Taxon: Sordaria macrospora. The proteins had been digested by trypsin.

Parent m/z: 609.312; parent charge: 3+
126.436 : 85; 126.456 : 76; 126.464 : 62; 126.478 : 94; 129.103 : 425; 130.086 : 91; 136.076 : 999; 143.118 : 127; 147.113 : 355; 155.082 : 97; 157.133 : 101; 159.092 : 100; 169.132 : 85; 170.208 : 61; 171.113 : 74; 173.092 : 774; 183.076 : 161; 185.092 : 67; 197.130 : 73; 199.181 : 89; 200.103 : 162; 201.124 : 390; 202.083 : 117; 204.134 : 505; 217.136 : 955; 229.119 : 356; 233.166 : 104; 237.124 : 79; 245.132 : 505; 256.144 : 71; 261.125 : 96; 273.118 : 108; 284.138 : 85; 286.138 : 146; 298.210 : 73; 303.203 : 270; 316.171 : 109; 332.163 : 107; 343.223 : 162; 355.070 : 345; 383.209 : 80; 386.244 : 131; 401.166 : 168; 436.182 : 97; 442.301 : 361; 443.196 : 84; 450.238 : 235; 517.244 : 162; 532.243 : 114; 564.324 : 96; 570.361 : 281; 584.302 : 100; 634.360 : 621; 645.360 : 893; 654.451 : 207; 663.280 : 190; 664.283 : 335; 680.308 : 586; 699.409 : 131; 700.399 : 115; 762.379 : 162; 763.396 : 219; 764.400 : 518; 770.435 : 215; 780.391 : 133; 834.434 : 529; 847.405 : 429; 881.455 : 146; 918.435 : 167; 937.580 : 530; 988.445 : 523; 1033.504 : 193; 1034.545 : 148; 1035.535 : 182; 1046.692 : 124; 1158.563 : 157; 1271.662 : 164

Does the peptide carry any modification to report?
Yes, record oxidation on M14.

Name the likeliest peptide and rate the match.
  MLASNYLAQAEALM(ox)VGK	very strong

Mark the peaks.
y1 at 147.113, y2 at 204.134, y3 at 303.203, y4 at 450.238, y6 at 634.360, y7 at 763.396, y8 at 834.434, b2 at 245.132, b3 at 316.171, b5 at 517.244, b6 at 680.308, y1-H2O at 129.103, y1-NH3 at 130.086, y6-CH4SO at 570.361, y7-CH4SO at 699.409, b6-NH3 at 663.280, b8-NH3 at 847.405, a2 at 217.136, ASN internal at 273.118, ALM(ox) internal at 332.163, ASNY internal at 436.182, immonium Y at 136.076

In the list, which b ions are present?
b2, b3, b5 and b6.

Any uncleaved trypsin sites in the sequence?
None.

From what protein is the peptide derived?
Glucose-6-phosphate isomerase (SMACR_00816, A0A8S9A3C7), residues 436 to 452.

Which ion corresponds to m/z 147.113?
The peak at m/z 147.113 is the ion y1, which here means the last residue (K), charge 1+.